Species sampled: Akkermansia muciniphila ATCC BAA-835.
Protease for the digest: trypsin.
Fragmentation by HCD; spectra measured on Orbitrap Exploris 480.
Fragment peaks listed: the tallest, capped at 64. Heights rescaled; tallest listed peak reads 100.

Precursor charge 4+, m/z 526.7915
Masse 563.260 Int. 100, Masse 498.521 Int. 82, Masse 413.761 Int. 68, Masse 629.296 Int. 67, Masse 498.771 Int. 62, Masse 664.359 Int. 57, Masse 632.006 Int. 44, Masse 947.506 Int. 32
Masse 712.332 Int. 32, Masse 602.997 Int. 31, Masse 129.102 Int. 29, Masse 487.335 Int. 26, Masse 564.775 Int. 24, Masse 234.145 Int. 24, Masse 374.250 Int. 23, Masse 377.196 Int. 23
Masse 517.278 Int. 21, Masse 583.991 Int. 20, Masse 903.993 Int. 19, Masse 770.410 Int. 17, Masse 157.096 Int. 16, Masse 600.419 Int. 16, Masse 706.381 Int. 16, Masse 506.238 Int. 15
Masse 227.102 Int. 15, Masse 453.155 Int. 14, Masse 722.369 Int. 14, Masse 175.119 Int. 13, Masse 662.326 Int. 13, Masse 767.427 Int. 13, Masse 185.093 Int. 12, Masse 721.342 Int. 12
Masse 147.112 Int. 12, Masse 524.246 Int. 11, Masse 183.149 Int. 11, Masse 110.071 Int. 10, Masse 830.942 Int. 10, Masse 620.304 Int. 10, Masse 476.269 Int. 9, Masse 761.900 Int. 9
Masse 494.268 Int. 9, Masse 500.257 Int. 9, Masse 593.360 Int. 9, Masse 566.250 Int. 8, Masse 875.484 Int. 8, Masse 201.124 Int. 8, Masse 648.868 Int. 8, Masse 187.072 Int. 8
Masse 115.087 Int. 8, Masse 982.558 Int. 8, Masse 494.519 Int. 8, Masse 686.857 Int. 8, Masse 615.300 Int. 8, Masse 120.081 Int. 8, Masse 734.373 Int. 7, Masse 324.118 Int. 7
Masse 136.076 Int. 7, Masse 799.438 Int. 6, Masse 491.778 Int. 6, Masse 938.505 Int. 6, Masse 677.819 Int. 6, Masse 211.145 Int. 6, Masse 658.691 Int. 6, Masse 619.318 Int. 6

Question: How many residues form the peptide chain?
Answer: It contains 18 residues.

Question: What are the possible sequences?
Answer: IPSGPIQDKWSKYKLESK
Est. probability: 0.99

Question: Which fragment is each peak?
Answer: y17 4+ at 498.521; y17 4+ isotope at 498.771; y17 3+ at 664.359; y16 3+ at 632.006; y16 2+ at 947.506; y15 3+ at 602.997; y1-H2O at 129.102; y2 at 234.145; y14 3+ at 583.991; y15 2+ at 903.993; y12 2+ at 770.410; y11 2+ at 706.381; y6 at 767.427; y1 at 147.112; a2 at 183.149; y4 at 476.269; y12-NH3 2+ at 761.900; y14 2+ at 875.484; y10 2+ at 648.868; y8 at 982.558; immonium Y at 136.076; y8 2+ at 491.778; y16-H2O 2+ at 938.505; b2 at 211.145
Another precursor seems to contribute: DLSHAPLHGAEEPSVGEVCR/4 at m/z 526.50, with y1 at 175.119; y3 at 377.196; y4 at 506.238; b5 at 524.246; y5 at 563.260; y6 at 662.326